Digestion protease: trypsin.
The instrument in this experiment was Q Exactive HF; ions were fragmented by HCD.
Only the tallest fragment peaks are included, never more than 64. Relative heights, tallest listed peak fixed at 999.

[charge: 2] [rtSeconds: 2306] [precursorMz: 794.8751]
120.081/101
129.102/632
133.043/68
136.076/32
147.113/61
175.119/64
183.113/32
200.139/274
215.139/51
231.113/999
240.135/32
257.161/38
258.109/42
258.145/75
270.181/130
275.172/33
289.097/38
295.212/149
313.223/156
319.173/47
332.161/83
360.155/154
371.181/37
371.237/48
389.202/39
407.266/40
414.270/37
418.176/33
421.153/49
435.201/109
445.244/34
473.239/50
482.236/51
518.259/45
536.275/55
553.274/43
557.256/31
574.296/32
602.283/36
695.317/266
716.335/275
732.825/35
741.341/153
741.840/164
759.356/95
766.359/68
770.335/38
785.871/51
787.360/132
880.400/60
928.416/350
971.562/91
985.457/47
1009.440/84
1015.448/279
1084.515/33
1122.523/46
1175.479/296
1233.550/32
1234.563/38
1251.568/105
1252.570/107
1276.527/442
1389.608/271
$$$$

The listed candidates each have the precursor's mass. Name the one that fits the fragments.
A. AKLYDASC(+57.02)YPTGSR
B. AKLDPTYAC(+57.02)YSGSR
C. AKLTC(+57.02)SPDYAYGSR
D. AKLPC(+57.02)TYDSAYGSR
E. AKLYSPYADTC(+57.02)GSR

C, namely AKLTC(+57.02)SPDYAYGSR. In terms of matched b and y ions, the counts are 8 for A, 8 for B, 15 for C, 10 for D and 8 for E.

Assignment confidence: confident
Ions assigned:
175.119,y1
319.173,y3
482.236,y4
553.274,y5
716.335,y6
928.416,y8
1015.448,y9
1175.479,y10
1276.527,y11
1389.608,y12
759.356,y13++
200.139,b2
313.223,b3
414.270,b4
574.296,b5
183.113,b2-NH3
295.212,b3-H2O
371.181,b7-NH3++
1252.570,b11-H2O
785.871,prec-H2O++
215.139,internal LT
133.043,C(cam) immonium
136.076,Y immonium